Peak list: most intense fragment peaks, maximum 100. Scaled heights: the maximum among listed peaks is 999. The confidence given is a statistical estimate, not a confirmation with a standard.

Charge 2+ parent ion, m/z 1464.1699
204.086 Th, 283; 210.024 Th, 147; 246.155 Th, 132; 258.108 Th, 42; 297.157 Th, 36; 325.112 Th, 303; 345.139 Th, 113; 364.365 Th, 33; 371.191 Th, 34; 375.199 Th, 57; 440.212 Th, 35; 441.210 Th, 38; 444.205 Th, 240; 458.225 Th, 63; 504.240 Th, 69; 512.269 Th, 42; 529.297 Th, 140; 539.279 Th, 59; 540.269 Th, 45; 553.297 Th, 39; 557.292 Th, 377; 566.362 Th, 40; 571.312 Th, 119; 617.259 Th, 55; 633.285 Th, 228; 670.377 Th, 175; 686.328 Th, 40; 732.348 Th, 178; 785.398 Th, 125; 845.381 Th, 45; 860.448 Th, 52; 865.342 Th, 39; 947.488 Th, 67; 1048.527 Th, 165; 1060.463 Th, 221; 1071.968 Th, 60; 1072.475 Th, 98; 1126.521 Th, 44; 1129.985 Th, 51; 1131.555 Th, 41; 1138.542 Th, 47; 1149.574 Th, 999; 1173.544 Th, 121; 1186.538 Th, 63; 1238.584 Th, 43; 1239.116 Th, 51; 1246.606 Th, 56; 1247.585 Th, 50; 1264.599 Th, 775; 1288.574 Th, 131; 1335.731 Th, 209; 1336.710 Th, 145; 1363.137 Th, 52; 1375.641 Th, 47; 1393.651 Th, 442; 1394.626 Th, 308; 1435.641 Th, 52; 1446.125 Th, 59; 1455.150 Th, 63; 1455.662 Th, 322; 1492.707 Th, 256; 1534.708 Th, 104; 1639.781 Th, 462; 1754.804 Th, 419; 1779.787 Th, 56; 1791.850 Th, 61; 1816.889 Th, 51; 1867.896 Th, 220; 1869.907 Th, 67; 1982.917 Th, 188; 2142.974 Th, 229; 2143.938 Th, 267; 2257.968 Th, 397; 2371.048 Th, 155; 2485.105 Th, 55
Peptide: VSQELIDC(+57.02)DIDFVEDTTSKVEEEAR
Certainty: near certain
Precursor error: -4.7 ppm
Share of listed intensity explained: 71%
Precursor neutral mass: 2926.325 Da
Order not fixed by the main ion series: V1-E4, A24-R25
Ion assignments:
246.155: y2
258.108: QE internal
297.157: b3-H2O
345.139: SQE internal
371.191: QEL internal
375.199: y3
444.205: b4
458.225: SQEL internal
504.240: y4
529.297: a5
539.279: b5-H2O
540.269: b5-NH3
557.292: b5
633.285: y5
670.377: b6
732.348: y6
785.398: b7
860.448: y7
947.488: y8
1048.527: y9
1060.463: b9
1071.968: y18^2
1072.475: y18^2 M+1
1131.555: y10-H2O
1149.574: y10
1173.544: b10
1247.585: y11-NH3
1264.599: y11
1288.574: b11
1375.641: y12-H2O
1393.651: y12
1435.641: b12
1455.662: precursor-NH3^2
1492.707: y13
1534.708: b13
1639.781: y14
1754.804: y15
1867.896: y16
1982.917: y17
2257.968: y19
2371.048: y20

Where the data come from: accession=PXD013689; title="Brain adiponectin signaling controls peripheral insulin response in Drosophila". Organism of origin: Drosophila melanogaster. The sample: material: whole larvae lysate; extract: anti-Myc immunoprecipitation. The proteins were cleaved with trypsin. Source instrument: Q Exactive.